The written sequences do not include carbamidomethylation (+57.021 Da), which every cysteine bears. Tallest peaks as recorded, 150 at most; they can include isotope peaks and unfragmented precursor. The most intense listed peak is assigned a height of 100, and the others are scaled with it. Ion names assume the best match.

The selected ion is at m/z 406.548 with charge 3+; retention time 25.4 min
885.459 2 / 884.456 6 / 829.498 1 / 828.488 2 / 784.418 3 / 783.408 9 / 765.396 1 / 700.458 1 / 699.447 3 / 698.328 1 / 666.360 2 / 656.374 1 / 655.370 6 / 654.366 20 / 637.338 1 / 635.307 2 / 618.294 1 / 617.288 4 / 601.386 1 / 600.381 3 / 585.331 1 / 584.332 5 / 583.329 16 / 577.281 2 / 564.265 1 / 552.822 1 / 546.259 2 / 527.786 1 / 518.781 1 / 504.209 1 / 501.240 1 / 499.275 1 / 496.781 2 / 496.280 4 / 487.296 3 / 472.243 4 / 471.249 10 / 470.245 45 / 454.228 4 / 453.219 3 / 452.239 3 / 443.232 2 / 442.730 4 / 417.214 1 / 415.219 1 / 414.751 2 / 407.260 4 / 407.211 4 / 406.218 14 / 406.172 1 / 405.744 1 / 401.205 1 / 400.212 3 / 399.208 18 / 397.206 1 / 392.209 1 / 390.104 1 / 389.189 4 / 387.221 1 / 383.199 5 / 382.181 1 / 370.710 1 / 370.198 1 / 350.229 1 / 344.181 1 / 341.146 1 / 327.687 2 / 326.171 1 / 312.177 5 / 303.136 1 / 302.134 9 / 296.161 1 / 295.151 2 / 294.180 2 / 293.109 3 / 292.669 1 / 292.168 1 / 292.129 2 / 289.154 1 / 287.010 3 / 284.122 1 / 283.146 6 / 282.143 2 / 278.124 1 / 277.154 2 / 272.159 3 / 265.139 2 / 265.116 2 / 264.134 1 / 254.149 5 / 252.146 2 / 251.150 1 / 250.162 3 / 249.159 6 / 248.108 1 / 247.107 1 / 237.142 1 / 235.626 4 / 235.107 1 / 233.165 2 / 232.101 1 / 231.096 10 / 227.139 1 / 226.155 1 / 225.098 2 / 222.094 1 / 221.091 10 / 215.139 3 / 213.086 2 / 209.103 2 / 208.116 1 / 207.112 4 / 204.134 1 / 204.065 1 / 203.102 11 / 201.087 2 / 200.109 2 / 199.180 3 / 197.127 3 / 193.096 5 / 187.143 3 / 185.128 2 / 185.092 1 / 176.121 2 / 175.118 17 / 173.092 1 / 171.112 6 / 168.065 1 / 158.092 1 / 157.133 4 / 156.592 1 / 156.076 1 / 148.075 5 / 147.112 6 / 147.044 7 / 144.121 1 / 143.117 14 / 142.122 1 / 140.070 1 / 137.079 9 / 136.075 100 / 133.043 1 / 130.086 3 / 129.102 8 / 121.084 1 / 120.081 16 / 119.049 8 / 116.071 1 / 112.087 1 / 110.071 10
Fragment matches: 110.071 (immonium H), 112.087 (immonium R-NH3), 136.075 (immonium Y), 137.079 (immonium Y isotope), 143.117 (int. GL-CO), 144.121 (int. GL-CO isotope), 156.592 (y2++), 157.133 (int. AI-CO), 158.092 (y1-NH3), 171.112 (int. GL), 173.092 (int. EA-CO), 175.118 (y1), 176.121 (y1 isotope), 185.128 (int. AI), 187.143 (int. LT-CO), 193.096 (a2), 197.127 (int. LT-H2O), 200.109 (y3++), 201.087 (int. EA), 203.102 (int. TE-CO), 213.086 (int. TE-H2O), 215.139 (int. LT), 221.091 (b2), 222.094 (b2 isotope), 225.098 (int. SH), 231.096 (int. TE), 232.101 (int. TE isotope), 235.626 (y4++), 254.149 (int. GLT-H2O), 272.159 (int. GLT), 284.122 (int. TEA-H2O), 292.168 (y5++), 292.669 (y5++ isotope), 295.151 (y2-NH3), 302.134 (int. TEA), 303.136 (int. TEA isotope), 312.177 (y2), 326.171 (int. LTE-H2O), 327.687 (y6++), 344.181 (int. LTE), 382.181 (y3-NH3), 383.199 (y7-H2O++), 392.209 (y7++), 399.208 (y3), 400.212 (y3 isotope), 401.205 (int. GLTE), 415.219 (int. LTEA), 417.214 (b4-H2O), 442.730 (y8++), 443.232 (y8++ isotope), 452.239 (y4-H2O), 453.219 (y4-NH3), 470.245 (y4), 471.249 (y4 isotope), 499.275 (y9++), 518.781 (y10-H2O++), 527.786 (y10++), 546.259 (b5-H2O), 564.265 (b5), 583.329 (y5), 584.332 (y5 isotope), 585.331 (y5 2nd isotope), 617.288 (b6-H2O), 618.294 (b6-H2O isotope), 635.307 (b6), 637.338 (y6-NH3), 654.366 (y6), 655.370 (y6 isotope), 656.374 (y6 2nd isotope), 765.396 (y7-H2O), 783.408 (y7), 784.418 (y7 isotope), 884.456 (y8), 885.459 (y8 isotope)
ID: YGLTEAIASHR
Chance of being right: 0.99
Modified residues: none
Chemical formula: C53H84N16O17
Calculated monoisotopic mass: 1216.6200 Da
Matched intensity: 70%
Backbone bonds with an ion: 10 of 10
Protein match: Lysosomal alpha-glucosidase (GAA, P10253)
Taxon: Homo sapiens
Precursor neutral mass: 1216.622 Da

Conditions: The sample derives from Homo sapiens. The sample: material: urine; clinical group: healthy; extract: protein fraction (ultrafiltration retentate, digested); fraction: fraction 6; method: LC-MS/MS, Q Exactive. Fragmentation mode: HCD.